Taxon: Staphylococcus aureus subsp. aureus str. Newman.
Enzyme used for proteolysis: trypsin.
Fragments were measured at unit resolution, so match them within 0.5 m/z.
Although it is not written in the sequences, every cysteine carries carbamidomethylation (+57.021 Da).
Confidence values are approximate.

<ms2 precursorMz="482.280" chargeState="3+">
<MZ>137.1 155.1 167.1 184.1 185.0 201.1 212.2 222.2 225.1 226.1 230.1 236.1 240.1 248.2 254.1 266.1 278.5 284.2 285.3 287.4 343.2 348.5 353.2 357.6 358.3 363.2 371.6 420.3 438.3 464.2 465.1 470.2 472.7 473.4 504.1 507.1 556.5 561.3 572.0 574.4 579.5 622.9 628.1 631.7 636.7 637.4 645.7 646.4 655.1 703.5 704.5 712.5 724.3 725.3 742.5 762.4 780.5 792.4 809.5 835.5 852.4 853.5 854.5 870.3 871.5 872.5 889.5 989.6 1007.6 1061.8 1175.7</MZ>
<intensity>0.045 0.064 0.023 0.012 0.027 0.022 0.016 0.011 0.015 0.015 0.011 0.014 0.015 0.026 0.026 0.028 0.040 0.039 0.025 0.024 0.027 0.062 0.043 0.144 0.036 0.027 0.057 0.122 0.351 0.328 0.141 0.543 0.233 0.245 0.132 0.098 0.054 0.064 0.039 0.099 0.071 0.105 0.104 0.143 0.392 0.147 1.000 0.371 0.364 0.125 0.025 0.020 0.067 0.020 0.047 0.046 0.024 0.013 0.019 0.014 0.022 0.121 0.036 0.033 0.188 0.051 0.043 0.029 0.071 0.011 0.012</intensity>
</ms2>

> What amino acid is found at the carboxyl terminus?
K, lysine.

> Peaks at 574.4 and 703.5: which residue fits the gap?
Gap 129.1: glutamate (E), residue mass 129.0.

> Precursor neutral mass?
That works out to 1443.818 Da: (m/z − 1.00728) × 3.

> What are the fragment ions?
155.1 is y1; 254.1 is y2; 438.3 is y4; 574.4 is y5; 703.5 is y6; 507.1 is y8++; 572.0 is y9++; 655.1 is y10++; 579.5 is b4; 742.5 is b5; 871.5 is b6; 1007.6 is b7; 504.1 is b7++; 645.7 is b10++; 137.1 is y1-H2O; 420.3 is y4-H2O; 556.5 is y5-H2O; 561.3 is b4-H2O; 853.5 is b6-H2O; 989.6 is b7-H2O; 704.5 is y6 M+1; 872.5 is b6 M+1

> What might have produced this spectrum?
- K[+8.0142]R[+10.0083]EFYEK[+8.0142]PSVK[+8.0142], near certain

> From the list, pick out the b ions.
b4, b5, b6, b7 and b10.